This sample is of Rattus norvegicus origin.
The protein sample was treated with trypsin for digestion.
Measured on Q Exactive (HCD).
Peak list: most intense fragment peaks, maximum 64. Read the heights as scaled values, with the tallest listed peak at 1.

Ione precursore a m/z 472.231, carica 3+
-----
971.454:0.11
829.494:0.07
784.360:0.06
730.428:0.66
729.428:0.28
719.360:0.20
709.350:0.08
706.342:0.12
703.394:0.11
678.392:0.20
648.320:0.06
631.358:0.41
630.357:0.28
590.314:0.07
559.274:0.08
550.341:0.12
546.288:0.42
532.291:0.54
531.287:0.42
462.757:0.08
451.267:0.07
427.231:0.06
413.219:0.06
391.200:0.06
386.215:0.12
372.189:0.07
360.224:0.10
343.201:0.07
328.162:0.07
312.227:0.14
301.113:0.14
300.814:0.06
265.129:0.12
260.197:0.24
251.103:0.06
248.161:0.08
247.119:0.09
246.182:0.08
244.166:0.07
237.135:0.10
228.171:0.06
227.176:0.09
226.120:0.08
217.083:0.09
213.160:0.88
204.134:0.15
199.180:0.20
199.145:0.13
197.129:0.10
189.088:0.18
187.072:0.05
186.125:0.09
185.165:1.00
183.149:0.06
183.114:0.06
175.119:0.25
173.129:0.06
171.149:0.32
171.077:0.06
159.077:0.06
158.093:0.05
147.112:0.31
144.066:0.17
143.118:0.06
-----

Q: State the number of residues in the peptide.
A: It has 12 residues.

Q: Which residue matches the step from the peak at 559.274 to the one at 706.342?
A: The step is 147.068; phenylalanine (F) has residue mass 147.068 and matches it.

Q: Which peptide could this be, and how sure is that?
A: DTVKDFYGENVK, probability 90%

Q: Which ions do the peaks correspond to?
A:
- y1, 147.112
- a2, 189.088
- b2, 217.083
- y2-H2O, 228.171
- y2, 246.182
- y3-NH3, 343.201
- y3, 360.224
- y5, 546.288
- b5, 559.274
- b6, 706.342
- y6, 709.350
- y8, 971.454

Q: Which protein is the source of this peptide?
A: Aldehyde dehydrogenase family 3 member A2 (Aldh3a2, P30839), residues 263 to 274.

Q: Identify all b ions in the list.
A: b2, b5 and b6.